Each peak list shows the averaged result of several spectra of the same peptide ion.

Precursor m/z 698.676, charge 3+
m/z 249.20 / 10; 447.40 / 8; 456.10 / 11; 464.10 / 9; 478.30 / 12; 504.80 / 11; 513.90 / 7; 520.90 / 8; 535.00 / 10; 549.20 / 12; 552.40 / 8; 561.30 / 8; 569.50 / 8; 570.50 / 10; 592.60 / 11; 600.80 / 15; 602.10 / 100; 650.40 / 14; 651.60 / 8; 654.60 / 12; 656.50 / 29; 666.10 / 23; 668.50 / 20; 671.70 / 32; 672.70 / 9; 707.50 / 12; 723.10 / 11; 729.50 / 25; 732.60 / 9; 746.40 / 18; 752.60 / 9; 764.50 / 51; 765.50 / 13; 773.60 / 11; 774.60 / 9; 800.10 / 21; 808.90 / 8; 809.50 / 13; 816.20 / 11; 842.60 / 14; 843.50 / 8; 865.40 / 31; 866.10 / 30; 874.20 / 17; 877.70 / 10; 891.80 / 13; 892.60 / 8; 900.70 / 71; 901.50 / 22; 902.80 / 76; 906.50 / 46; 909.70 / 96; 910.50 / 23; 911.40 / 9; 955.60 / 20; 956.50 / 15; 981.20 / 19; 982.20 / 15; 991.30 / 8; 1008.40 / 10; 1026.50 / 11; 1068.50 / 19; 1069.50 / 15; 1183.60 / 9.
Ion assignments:
- 478.30: y4
- 549.20: y5 +A
- 650.40: y6 +T
- 707.50: y7 +G
- 764.50: y8 +G
- 1026.50: y10 +DM[+15.9949]
- 513.90: y10^2+
- 570.50: y11^2+ +L
- 752.60: y14^2+ +HNL
- 874.20: y16^2+ +GW
- 909.70: y17^2+ +A
- 991.30: y18^2+ +Y
- 842.60: b7
- 955.60: b8 +L
- 1068.50: b9 +L
- 535.00: b9^2+
- 1183.60: b10 +D
- 592.60: b10^2+
- 666.10: b11^2+ +M[+15.9949]
- 723.10: b13^2+ +GG
- 773.60: b14^2+ +T
- 808.90: b15^2+ +A
- 865.40: b16^2+ +I
- 746.40: y8-18
- 561.30: y11-18^2+
- 900.70: y17-18^2+
- 800.10: b15-18^2+
- 249.20: a2
- 651.60: y6 iso1
- 765.50: y8 iso1
- 843.50: b7 iso1
- 956.50: b8 iso1
- 1069.50: b9 iso1
Proposed sequence: LYAGWHNLLDM[+15.9949]GGTAIM[+15.9949]AK (prob. 99%)
Modifications: oxidation on M11 and oxidation on M17
Monoisotopic mass: 2093.0074 Da
Backbone bonds with an ion: 14 of 18
Order not shown by the fragments: G4-W5, H6-N7, M17-K19

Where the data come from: Material from Escherichia coli was analysed. Note that fragmentation was by CID. Fragment m/z values are accurate only to about 0.5.